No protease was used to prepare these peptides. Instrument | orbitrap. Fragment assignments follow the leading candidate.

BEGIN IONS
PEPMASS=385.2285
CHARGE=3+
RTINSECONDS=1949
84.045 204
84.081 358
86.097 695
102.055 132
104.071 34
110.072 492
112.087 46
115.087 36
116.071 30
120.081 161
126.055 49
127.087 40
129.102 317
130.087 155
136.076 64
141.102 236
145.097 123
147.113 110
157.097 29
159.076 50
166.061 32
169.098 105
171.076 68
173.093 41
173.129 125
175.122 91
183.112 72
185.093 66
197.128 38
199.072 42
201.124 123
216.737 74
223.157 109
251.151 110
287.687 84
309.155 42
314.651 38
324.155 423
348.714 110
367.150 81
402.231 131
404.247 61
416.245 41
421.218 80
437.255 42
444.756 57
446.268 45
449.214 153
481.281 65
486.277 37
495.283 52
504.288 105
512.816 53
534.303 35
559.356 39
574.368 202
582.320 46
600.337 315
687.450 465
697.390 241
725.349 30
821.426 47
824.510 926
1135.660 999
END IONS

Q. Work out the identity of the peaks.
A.
147.113 y1 +K
574.368 y5
287.687 y5^2+
687.450 y6 +I
824.510 y7 +H
512.816 y9^2+ +SI
504.288 b9^2+
129.102 y1-H2O
130.087 y1-NH3
116.071 y2-NH3^2+
404.247 y7-NH3^2+
199.072 b2-H2O
449.214 b4-H2O
416.245 b7-H2O^2+
444.756 b8-H2O^2+
495.283 b9-H2O^2+
102.055 a1
159.076 GT internal
173.129 SI-CO internal
183.112 SI-H2O internal
201.124 SI internal
223.157 IH-CO internal
251.151 IH internal
84.045 Imm-E-H2O
84.081 Imm-K-NH3
86.097 Imm-L/I
110.072 Imm-H
112.087 Imm-R-NH3

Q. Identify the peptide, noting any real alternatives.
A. ESIHIIRGTK
Assignment confidence: confident